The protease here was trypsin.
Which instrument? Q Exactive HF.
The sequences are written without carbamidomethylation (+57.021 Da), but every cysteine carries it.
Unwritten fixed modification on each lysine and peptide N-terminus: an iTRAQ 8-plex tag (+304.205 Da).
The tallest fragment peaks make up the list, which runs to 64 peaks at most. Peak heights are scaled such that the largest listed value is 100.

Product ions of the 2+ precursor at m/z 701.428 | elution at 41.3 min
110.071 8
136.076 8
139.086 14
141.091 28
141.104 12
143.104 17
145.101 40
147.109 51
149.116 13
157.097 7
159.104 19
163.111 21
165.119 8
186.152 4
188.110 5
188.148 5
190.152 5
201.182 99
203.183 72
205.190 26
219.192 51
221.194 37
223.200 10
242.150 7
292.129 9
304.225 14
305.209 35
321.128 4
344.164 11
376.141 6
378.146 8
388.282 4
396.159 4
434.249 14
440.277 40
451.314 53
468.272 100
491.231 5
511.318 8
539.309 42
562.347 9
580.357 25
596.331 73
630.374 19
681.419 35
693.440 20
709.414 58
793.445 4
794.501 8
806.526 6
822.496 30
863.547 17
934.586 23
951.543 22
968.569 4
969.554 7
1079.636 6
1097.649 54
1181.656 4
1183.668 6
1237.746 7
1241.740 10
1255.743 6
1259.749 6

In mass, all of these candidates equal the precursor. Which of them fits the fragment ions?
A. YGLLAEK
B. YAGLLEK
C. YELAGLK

YAGLLEK, listed as B. Matching the b and y ions to the spectrum gives 6 for A, 12 for B and 4 for C.

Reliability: 99%
Assignments: 136.08 -> Y immonium, 242.15 -> internal AGL, 305.21 -> cleaved tag, 440.28 -> a1, 451.31 -> y1, 468.27 -> b1, 511.32 -> a2, 539.31 -> b2, 562.35 -> y2-H2O, 580.36 -> y2, 596.33 -> b3, 681.42 -> a4, 693.44 -> y3, 709.41 -> b4, 794.50 -> a5, 806.53 -> y4, 822.50 -> b5, 863.55 -> y5, 934.59 -> y6, 951.54 -> b6